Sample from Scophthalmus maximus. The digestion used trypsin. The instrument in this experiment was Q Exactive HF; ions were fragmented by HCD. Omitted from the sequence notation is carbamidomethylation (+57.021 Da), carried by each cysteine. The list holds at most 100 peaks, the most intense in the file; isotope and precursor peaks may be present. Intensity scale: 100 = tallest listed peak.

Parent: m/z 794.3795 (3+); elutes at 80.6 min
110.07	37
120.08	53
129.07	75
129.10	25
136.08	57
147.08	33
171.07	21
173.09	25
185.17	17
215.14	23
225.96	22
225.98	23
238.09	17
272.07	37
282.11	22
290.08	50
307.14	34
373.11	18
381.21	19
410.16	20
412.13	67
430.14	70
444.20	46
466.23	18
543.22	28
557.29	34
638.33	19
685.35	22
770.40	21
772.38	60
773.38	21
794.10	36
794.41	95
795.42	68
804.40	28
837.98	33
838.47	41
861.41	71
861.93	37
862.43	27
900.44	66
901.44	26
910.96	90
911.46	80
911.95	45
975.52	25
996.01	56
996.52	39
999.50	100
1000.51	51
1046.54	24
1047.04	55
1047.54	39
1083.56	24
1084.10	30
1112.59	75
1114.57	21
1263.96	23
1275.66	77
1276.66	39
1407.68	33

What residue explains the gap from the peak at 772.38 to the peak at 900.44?
The spacing of 128.06 matches glutamine (Q), whose residue mass is 128.06.

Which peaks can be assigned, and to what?
- 307.14: y2
- 444.20: y3
- 557.29: y4
- 685.35: y5
- 772.38: y6
- 900.44: y7
- 999.50: y8
- 1112.59: y9
- 1275.66: y10
- 638.33: y10^2
- 861.41: y14^2
- 910.96: y15^2
- 996.01: y17^2
- 1046.54: y18^2
- 290.08: b2
- 129.10: y1-H2O
- 272.07: b2-H2O
- 373.11: b3-H2O
- 430.14: b4-H2O
- 543.22: b5-H2O
- 110.07: Imm-H
- 136.08: Imm-Y
- 773.38: y6 iso1
- 901.44: y7 iso1
- 911.46: y15^2 iso1
- 996.52: y17^2 iso1
- 1000.51: y8 iso1
- 1047.04: y18^2 iso1
- 1047.54: y18^2 iso2
- 1276.66: y10 iso1

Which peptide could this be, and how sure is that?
{"ECTGLVDSLMYIVQSQIHCK": 0.99}

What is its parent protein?
Catenin delta-1-like (F2P81_010799, A0A6A4SYS6), residues 546 to 565 (shared; other genes: 2).